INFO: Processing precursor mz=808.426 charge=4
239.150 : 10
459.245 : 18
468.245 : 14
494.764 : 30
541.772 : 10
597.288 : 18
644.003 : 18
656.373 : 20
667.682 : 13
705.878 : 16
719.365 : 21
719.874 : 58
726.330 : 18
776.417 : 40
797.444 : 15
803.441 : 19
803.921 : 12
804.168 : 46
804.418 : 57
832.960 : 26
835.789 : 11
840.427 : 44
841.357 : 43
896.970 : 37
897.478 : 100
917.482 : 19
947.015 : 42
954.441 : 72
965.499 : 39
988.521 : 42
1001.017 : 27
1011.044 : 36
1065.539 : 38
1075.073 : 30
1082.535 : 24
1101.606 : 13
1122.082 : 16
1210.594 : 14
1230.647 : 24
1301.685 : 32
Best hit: VRLESAFNALEAHIIEVQQKLDEESYAK (99%)
Modified residues: none | Elemental formula: C143H228N38O47 | Source protein: Hypoxia up-regulated protein 1 (Grp170, O46067) | Residues: 672-699 | Protein's organism: Drosophila melanogaster | Observed mass: 3229.675 Da | Order not fixed by the main ion series: V1-A6, S25-K28
Ions assigned:
m/z 468.245: y4
m/z 597.288: y5
m/z 726.330: y6
m/z 841.357: y7
m/z 954.441: y8
m/z 1082.535: y9
m/z 541.772: y9 2+
m/z 1210.594: y10
m/z 719.365: y12 2+
m/z 840.427: y14 2+
m/z 896.970: y15 2+
m/z 965.499: y16 2+
m/z 644.003: y16 3+
m/z 1001.017: y17 2+
m/z 667.682: y17 3+
m/z 1065.539: y18 2+
m/z 1122.082: y19 2+
m/z 656.373: b6
m/z 803.441: b7
m/z 917.482: b8
m/z 459.245: b8 2+
m/z 988.521: b9
m/z 494.764: b9 2+
m/z 1101.606: b10
m/z 1230.647: b11
m/z 1301.685: b12
m/z 719.874: b13 2+
m/z 776.417: b14 2+
m/z 832.960: b15 2+
m/z 897.478: b16 2+
m/z 947.015: b17 2+
m/z 1011.044: b18 2+
m/z 1075.073: b19 2+
m/z 797.444: b21 3+
m/z 835.789: b22 3+
m/z 239.150: b2-NH3
m/z 803.921: prec-H2O 4+
m/z 804.168: prec-NH3 4+
m/z 804.418: prec-NH3 4+ iso1

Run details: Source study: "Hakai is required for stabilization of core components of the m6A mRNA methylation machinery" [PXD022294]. Sample: Drosophila melanogaster. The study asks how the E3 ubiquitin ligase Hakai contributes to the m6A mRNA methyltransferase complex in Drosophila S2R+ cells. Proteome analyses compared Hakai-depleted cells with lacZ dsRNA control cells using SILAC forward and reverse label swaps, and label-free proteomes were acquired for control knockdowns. Sample details: strain: S2R+; material: cells; genotype: control knockdown (lacZ dsRNA). The digesting enzyme was trypsin. Acquisition: HCD on Q Exactive Plus.